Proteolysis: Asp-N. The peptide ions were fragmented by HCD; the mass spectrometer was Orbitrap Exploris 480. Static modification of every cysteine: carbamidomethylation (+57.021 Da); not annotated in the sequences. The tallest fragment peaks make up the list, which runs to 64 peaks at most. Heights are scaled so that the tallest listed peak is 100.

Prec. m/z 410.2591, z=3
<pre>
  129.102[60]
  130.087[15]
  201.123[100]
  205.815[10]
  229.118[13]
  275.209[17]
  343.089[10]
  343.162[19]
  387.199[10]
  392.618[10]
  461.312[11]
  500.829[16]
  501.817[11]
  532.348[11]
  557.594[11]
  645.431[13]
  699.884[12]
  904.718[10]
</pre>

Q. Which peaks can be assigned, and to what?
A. 275.209 is y2 | 461.312 is y4 | 532.348 is y5 | 645.431 is y6 | 500.829 is y9++ | 229.118 is b2 | 343.162 is b3 | 129.102 is y1-H2O | 130.087 is y1-NH3 | 201.123 is a2

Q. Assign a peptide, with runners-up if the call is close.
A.
1. DLNLKIASVKK (very high, 99%)

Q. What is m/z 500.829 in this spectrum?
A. That peak, m/z 500.829, is y9++: the last 9 residues (NLKIASVKK), charge 2+.

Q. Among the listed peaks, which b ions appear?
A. b2 and b3.

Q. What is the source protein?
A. Protein PRRC2C-like (LOC113493000, A0A7E5VE28), residues 1606 to 1616.